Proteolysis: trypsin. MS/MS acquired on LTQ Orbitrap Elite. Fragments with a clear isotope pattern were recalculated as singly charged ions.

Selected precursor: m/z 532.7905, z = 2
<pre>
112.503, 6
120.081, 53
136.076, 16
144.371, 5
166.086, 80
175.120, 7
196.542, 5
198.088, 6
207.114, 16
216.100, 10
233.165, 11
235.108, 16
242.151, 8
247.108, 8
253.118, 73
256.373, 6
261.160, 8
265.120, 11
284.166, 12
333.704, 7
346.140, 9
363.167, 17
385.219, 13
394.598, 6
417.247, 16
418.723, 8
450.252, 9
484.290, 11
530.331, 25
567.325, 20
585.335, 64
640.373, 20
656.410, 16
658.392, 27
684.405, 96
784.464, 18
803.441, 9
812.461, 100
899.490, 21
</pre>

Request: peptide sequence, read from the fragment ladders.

Precursor record: m/z 532.7905 | charge 2+ | neutral mass 1063.566 Da.

b ladder as read from the N-terminus, with a proton (1.007) as the base:
b(n) 385.219: +384.212 = a gap, left open
b(n) 484.290: +99.071 = V
b(n) 585.335: +101.045 = T
b(n) 684.405: +99.070 = V
b(n) 812.461: +128.056 = Q
b(n) 899.490: +87.029 = S
Delta mass, final b ion to full peptide (MH+ minus water): 147.07 = F

These steps get as far as <384.212>VTVQSF, leaving the gaps open.

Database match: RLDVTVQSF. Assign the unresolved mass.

RLD weighs 384.212, for the gap of 384.212.
Calculated mass 1063.566 Da; observed 1063.566 Da.

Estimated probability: 0.99
Assignments:
120.081: imm. F
166.086: y1
198.088: internal QS-H2O
216.100: internal QS
235.108: y2-H2O
253.118: y2
284.166: b5-H2O^2
333.704: b6-H2O^2
363.167: y3-H2O
385.219: b3
450.252: b8^2
484.290: b4
567.325: b5-H2O
585.335: b5
656.410: a6
684.405: b6
784.464: a7
812.461: b7
899.490: b8